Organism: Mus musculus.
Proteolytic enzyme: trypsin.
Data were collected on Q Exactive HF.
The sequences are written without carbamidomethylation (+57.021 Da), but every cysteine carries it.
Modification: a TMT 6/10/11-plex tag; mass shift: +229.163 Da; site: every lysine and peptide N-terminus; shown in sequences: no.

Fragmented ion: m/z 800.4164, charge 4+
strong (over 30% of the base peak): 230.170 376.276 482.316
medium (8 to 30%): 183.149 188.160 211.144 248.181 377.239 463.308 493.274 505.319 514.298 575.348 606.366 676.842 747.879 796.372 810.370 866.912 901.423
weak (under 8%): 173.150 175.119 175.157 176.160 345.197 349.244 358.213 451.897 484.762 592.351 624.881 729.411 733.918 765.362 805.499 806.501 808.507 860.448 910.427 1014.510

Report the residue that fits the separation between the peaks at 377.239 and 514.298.
The match is histidine (H): gap 137.059, residue mass 137.059.

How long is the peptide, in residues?
It has 21 residues.

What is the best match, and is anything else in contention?
FHTVRDEECSELSMVADKTEK
P(correct): 99%
Next best: none close

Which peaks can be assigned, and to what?
230.170 = whole tag | 349.244 = a1 | 376.276 = y1 | 377.239 = b1 | 482.316 = y4²⁺ | 484.762 = b6-NH3²⁺ | 493.274 = b6²⁺ | 505.319 = y2 | 514.298 = b2 | 575.348 = y6²⁺ | 606.366 = y3 | 624.881 = y7²⁺ | 733.918 = y9²⁺ | 810.370 = b11²⁺ | 866.912 = b12²⁺ | 901.423 = b13-H2O²⁺ | 910.427 = b13²⁺

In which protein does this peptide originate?
Major urinary protein 11 (Mup11, P04938), residues 75 to 95; number of other genes with the same peptide: 10.

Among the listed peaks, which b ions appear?
b1, b2, b6, b11, b12 and b13.

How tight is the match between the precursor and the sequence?
With a calculated m/z of 800.4149, the error comes to +1.9 ppm.